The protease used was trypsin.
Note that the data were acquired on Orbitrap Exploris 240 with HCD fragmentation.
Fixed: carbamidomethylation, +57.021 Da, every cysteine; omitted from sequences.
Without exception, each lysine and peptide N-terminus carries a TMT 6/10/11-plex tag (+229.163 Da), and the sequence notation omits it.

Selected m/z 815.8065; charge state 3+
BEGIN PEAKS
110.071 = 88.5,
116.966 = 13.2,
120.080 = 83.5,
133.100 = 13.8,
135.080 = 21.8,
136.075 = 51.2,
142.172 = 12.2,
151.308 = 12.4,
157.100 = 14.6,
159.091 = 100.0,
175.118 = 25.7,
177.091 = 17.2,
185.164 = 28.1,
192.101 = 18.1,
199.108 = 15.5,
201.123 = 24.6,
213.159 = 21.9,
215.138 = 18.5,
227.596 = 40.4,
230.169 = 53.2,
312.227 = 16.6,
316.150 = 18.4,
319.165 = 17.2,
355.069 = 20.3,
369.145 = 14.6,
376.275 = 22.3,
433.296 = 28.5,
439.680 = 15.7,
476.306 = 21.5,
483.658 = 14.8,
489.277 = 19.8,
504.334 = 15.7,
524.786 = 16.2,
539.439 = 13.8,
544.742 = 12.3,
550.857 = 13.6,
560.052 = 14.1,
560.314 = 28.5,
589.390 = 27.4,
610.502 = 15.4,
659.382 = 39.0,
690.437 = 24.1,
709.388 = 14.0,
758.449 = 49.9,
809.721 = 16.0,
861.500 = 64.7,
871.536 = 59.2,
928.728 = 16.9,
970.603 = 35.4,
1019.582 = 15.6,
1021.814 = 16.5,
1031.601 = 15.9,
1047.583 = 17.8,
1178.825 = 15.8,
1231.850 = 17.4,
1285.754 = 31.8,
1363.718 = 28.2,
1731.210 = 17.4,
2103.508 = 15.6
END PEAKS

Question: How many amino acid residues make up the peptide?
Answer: 20 residues in total.

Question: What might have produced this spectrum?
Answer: VFITNGWLSDLVIVVAVTNR, probability 0.99

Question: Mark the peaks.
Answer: 120.08: immonium F, 159.09: immonium W, 175.12: y1, 185.16: int. LV-28, 201.12: int. LS, 213.16: int. LV, 215.14: int. IT, 230.17: whole tag, 312.23: int. VIV, 316.15: int. LSD, 476.31: b2, 489.28: y4, 560.31: y5, 589.39: b3, 659.38: y6, 690.44: b4, 758.45: y7, 861.50: b6, 871.54: y8, 970.60: y9, 1019.58: a7, 1047.58: b7, 1285.75: y12

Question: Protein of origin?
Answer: Long-chain specific acyl-CoA dehydrogenase, mitochondrial (Acadl, P51174), residues 202 to 221.

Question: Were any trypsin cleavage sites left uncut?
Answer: It has none.